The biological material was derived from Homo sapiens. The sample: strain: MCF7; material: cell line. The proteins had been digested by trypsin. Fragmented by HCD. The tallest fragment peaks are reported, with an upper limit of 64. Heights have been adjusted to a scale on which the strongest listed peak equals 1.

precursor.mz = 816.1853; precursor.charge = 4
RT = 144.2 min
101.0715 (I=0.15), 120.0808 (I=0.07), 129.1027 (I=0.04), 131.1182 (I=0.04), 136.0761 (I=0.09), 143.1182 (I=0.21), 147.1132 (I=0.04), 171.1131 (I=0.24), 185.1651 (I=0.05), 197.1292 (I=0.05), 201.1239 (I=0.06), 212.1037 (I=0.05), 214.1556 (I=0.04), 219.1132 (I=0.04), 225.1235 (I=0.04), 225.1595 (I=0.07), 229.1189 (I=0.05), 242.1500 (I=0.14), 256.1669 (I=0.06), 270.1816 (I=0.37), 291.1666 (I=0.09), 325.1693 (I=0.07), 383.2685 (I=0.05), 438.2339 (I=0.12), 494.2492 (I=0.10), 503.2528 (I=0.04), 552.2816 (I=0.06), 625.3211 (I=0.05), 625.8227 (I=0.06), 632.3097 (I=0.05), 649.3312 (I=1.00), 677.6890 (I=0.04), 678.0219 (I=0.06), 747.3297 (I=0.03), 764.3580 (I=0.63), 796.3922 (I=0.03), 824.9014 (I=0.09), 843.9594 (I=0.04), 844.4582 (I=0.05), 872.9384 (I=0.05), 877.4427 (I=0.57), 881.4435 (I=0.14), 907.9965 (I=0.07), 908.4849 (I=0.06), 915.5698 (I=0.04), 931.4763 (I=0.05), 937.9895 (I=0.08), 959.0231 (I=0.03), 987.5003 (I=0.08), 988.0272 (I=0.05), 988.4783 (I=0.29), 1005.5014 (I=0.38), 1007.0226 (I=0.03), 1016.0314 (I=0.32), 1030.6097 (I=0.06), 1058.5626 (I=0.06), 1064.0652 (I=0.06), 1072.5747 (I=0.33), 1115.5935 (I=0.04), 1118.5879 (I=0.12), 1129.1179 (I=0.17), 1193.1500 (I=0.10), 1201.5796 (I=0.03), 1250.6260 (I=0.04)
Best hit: GLVLGPIHKN(deam)QKDDVAQTDLLQIDPNFGSK
Probability correct: 60%
Alternatives: GLVLGPIHKNQKDDVAQ(deam)TDLLQIDPNFGSK [25%]; GLVLGPIHKNQ(deam)KDDVAQTDLLQIDPNFGSK [10%]
Source protein: Amino acid transporter heavy chain SLC3A2 (SLC3A2, P08195); Protein's organism: Homo sapiens; Measured neutral mass: 3260.712 Da
Peak annotations for the leading candidate:
ion	m/z
y(1) +K	147.1132
y(3) +GS	291.1666
y(4) +F	438.2339
y(5) +N	552.2816
y(6) +P	649.3312
y(6)^2	325.1693
y(7) +D	764.3580
y(8) +I	877.4427
y(9) +Q	1005.5014
y(9)^2	503.2528
y(10) +L	1118.5879
y(18)^2	988.4783
b(2) +GL	171.1131
b(3) +V	270.1816
b(4) +L	383.2685
b(9)	915.5698
b(10) +N(deam)	1030.6097
b(16)^2	843.9594
b(17)^2 +Q	907.9965
b(19)^2 +TD	1016.0314
b(19)^3	677.6890
b(20)^2 +L	1072.5747
b(21)^2 +L	1129.1179
b(22)^2 +Q	1193.1500
y(1)-18	129.1027
y(6)-17	632.3097
y(7)-17	747.3297
y(9)-18	987.5003
y(9)-18^2	494.2492
b(19)-18^2	1007.0226
b(20)-17^2	1064.0652
a(2)	143.1182
int(DL-28)	201.1239
int(PN)	212.1037
int(LQ-28)	214.1556
int(DL)	229.1189
int(LQ)	242.1500
imm(Q)	101.0715
imm(F)	120.0808
b(19)^3 isotope	678.0219
b(16)^2 isotope	844.4582